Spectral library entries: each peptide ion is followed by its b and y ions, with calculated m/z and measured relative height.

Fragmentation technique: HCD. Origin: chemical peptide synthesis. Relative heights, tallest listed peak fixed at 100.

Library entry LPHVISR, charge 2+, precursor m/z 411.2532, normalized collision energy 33
175.119	25	y1
211.144	7	b2
262.151	8	y2
306.185	100	y5²⁺
348.203	5	b3
354.711	49	y6²⁺
375.235	52	y3
447.271	2	b4
474.303	90	y4
611.362	62	y5
708.415	15	y6

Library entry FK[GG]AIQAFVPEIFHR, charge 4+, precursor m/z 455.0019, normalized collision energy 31
175.119	7	y1
266.813	2	y6³⁺
287.671	2	b4²⁺
312.178	5	y2
351.190	1	y5²⁺
351.700	4	b5²⁺
387.219	1	b6²⁺
390.214	7	b2
399.716	100	y6²⁺
449.251	11	y7²⁺
459.246	17	y3
461.251	17	b3
522.785	1	y8²⁺
558.303	1	y9²⁺
572.330	24	y4
574.335	21	b4
701.373	18	y5
702.393	12	b5
773.430	7	b6
798.426	72	y6
897.494	4	y7
920.499	2	b7
1044.562	1	y8

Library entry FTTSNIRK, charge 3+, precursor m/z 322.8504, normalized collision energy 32
147.113	6	y1
265.674	3	y4²⁺
303.214	12	y2
309.190	16	y5²⁺
359.714	12	y6²⁺
416.298	18	y3
530.341	39	y4
617.373	100	y5
718.421	16	y6

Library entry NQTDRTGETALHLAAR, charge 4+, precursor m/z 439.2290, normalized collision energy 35
175.119	28	y1
215.642	2	y4²⁺
243.109	7	b2
246.156	8	y2
284.172	76	y5²⁺
284.840	1	y8³⁺
317.193	62	y3
340.714	17	y6²⁺
376.232	13	y7²⁺
426.756	21	y8²⁺
430.277	100	y4
432.577	10	y12³⁺
470.920	18	y13³⁺
479.908	2	b13³⁺
491.277	2	y9²⁺
504.602	20	y14³⁺
519.788	4	y10²⁺
567.336	49	y5
570.312	2	y11²⁺
680.420	9	y6
751.457	3	y7
852.505	1	y8

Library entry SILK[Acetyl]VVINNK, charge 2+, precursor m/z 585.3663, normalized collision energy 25
147.113	5	y1
201.123	36	b2
261.156	8	y2
314.207	14	b3
375.199	26	y3
428.766	10	y7²⁺
484.313	30	b4
485.308	100	y8²⁺
488.283	27	y4
541.850	2	y9²⁺
583.381	19	b5
587.351	45	y5
682.450	14	b6
686.420	71	y6
795.534	7	b7
856.525	43	y7
909.577	2	b8
969.609	45	y8

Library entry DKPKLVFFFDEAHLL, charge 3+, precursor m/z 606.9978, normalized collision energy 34
132.102	6	y1
244.129	39	b2
245.186	18	y2
291.684	4	b5²⁺
341.218	7	b6²⁺
382.245	88	y3
414.753	12	b7²⁺
422.714	10	y7²⁺
453.282	36	y4
469.277	11	b4
496.248	2	y8²⁺
561.821	2	b9²⁺
582.325	35	y5
619.334	9	b10²⁺
681.429	32	b6
683.856	4	b11²⁺
697.352	100	y6
739.906	2	y12²⁺
787.904	1	b13²⁺
788.432	12	y13²⁺
828.498	51	b7
844.420	88	y7
975.566	29	b8
991.488	36	y8
1122.635	2	b9
1138.557	21	y9
1237.625	9	y10
1350.709	9	y11
1437.741	4	b12

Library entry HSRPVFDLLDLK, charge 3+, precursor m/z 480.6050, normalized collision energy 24
147.113	8	y1
225.098	1	b2
260.197	46	y2
362.698	1	b6²⁺
420.212	9	b7²⁺
476.754	14	b8²⁺
533.296	6	b9²⁺
577.320	1	b5
590.809	100	b10²⁺
601.392	2	y5
647.351	3	b11²⁺
651.874	8	y11²⁺
839.416	2	b7
952.500	2	b8
1180.611	1	b10

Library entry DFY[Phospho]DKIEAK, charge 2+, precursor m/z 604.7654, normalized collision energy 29
147.113	32	y1
218.150	74	y2
263.103	28	b2
347.193	25	y3
375.131	1	b5²⁺
460.277	19	y4
473.718	44	y7²⁺
506.132	21	b3
531.713	1	b8²⁺
547.252	86	y8²⁺
588.372	20	y5
621.159	15	b4
703.398	38	y6
749.254	9	b5
862.338	15	b6
946.428	100	y7
991.381	46	b7
1062.418	18	b8

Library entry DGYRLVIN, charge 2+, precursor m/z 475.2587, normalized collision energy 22
133.061	100	y1
173.056	2	b2
246.145	41	y2
336.119	1	b3
345.213	1	y3
352.690	13	b6²⁺
409.232	6	b7²⁺
492.220	3	b4
605.304	5	b5
614.398	4	y5
704.373	58	b6
777.462	2	y6
817.457	81	b7

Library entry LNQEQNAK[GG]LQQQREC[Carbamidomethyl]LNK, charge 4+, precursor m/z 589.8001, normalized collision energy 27
147.113	7	y1
228.134	30	b2
261.156	7	y2
356.193	7	b3
410.211	2	y6²⁺
474.240	5	y7²⁺
485.235	5	b4
520.275	13	y11³⁺
520.760	3	b8²⁺
534.270	2	y4
538.269	15	y8²⁺
543.955	13	y12³⁺
581.969	10	y13³⁺
602.299	37	y9²⁺
613.294	7	b5
624.655	6	y14³⁺
658.841	100	y10²⁺
661.654	25	b15³⁺
663.313	2	y5
667.669	11	y15³⁺
699.348	19	b16³⁺
710.355	37	y16³⁺
727.337	8	b6
737.363	33	b17³⁺
748.370	75	y17³⁺
779.910	41	y11²⁺
798.374	5	b7
815.428	24	y12²⁺
872.450	27	y13²⁺
936.479	17	y14²⁺
991.977	4	b15²⁺
1001.000	18	y15²⁺
1040.512	2	b8
1075.531	3	y8

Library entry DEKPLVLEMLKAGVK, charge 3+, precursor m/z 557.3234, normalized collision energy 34
147.113	59	y1
245.077	25	b2
246.181	7	y2
251.671	4	y5²⁺
292.158	2	b5²⁺
303.203	19	y3
308.213	12	y6²⁺
341.692	5	b6²⁺
373.172	10	b3
373.733	32	y7²⁺
374.240	65	y4
398.234	6	b7²⁺
438.255	15	y8²⁺
462.755	7	b8²⁺
470.225	3	b4
494.797	27	y9²⁺
502.335	48	y5
544.331	16	y10²⁺
583.309	31	b5
600.873	10	y11²⁺
615.419	42	y6
649.399	100	y12²⁺
682.377	56	b6
684.384	7	b12²⁺
712.895	2	b13²⁺
713.447	18	y13²⁺
746.459	42	y7
795.461	14	b7
875.502	41	y8
924.504	12	b8
988.586	21	y9
1087.654	2	y10

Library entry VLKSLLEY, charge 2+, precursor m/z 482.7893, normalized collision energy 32
182.081	100	y1
213.160	12	b2
311.124	4	y2
341.255	3	b3
424.208	2	y3
428.287	6	b4
541.371	12	b5
624.324	1	y5
654.455	18	b6
752.419	39	y6
783.497	13	b7
865.503	17	y7

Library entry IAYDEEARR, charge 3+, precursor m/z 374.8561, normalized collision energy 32
175.119	81	y1
185.128	10	b2
201.632	16	y3²⁺
266.154	11	y4²⁺
330.675	60	y5²⁺
331.220	2	y2
388.188	18	y6²⁺
402.257	6	y3
469.720	62	y7²⁺
505.239	100	y8²⁺
531.300	3	y4
660.342	7	y5
775.369	12	y6